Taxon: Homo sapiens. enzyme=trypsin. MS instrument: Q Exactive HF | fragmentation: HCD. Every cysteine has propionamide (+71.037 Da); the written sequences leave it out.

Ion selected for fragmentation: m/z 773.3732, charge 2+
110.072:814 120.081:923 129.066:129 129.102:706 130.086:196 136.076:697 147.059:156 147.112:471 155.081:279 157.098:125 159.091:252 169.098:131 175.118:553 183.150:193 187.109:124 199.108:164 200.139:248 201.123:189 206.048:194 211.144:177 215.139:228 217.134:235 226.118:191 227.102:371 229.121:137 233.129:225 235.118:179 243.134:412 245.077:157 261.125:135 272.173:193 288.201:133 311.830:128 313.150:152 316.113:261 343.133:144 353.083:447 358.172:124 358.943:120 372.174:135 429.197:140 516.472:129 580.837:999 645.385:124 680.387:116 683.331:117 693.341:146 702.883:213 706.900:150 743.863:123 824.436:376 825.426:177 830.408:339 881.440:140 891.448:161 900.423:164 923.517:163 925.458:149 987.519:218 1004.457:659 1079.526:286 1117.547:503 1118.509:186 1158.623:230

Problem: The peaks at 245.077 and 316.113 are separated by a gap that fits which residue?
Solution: The residue matching the gap of 71.036 is alanine (A), residue mass 71.037.

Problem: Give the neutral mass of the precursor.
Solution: The neutral mass is 1544.732 Da, from (m/z − 1.00728) × 2.

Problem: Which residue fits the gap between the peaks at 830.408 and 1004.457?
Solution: The gap is 174.049, which matches cysteine (C) with propionamide, residue mass 174.046.

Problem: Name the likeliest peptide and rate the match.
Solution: EDALICFEEHIR, probability 0.99

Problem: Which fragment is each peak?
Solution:
* 110.072 = immonium H
* 120.081 = immonium F
* 175.118 = y1
* 245.077 = b2
* 288.201 = y2
* 316.113 = b3
* 429.197 = b4
* 830.408 = y6
* 1004.457 = y7
* 1117.547 = y8

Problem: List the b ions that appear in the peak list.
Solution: b2, b3 and b4.